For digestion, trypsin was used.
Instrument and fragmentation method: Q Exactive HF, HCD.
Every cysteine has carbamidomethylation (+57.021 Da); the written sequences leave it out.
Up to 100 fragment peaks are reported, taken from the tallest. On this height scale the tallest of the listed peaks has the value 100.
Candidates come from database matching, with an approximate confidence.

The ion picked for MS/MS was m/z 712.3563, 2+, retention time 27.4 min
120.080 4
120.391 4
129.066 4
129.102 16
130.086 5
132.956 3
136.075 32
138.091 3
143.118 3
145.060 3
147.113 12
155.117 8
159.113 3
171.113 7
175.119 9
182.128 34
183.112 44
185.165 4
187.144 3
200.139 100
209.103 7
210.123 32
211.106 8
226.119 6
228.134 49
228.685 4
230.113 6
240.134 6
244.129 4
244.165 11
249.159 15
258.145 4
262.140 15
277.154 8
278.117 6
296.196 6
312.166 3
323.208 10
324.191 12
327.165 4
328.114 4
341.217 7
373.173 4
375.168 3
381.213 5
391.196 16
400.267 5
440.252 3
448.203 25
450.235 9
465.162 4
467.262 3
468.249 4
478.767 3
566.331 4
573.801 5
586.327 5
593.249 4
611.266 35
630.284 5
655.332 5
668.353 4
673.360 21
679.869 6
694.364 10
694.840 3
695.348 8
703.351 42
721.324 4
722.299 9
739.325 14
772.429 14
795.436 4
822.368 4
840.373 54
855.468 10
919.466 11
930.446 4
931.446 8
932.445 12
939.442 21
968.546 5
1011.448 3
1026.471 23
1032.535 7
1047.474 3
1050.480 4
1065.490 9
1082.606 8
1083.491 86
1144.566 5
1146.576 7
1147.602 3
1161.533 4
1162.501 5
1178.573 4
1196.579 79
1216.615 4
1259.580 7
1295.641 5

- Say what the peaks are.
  {"y1": 147.113, "y2": 262.140, "y4": 448.203, "y5": 611.266, "y6": 739.325, "y7": 840.373, "y8": 939.442, "y9": 1026.471, "y10": 1083.491, "y11": 1196.579, "y12": 1295.641, "b2": 228.134, "b3": 341.217, "y1-H2O": 129.102, "y1-NH3": 130.086, "y2-H2O": 244.129, "y3-H2O": 373.173, "y6-NH3": 722.299, "y7-H2O": 822.368, "y10-H2O": 1065.490, "y11-H2O": 1178.573, "b2-H2O": 210.123, "b2-NH3": 211.106, "b3-H2O": 323.208, "b3-NH3": 324.191, "b4-NH3": 381.213, "b5-H2O": 467.262, "b5-NH3": 468.249, "b6-H2O": 566.331, "b8-H2O": 795.436, "b11-H2O": 1144.566, "b12-H2O": 1259.580, "a2": 200.139, "parent-H2O²⁺": 703.351, "int. IG-CO": 143.118, "int. GS": 145.060, "int. IG": 171.113, "int. TQ": 230.113, "int. IGS-H2O": 240.134, "int. IGS": 258.145, "int. YGED": 465.162, "imm. Y": 136.075}

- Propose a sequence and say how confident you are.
  QVIGSVTQYGEDK, secure

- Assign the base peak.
  m/z 200.139 = a2; the first 2 residues (QV), charge 1+, minus CO.

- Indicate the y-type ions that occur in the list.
  y1, y2, y4, y5, y6, y7, y8, y9, y10, y11 and y12.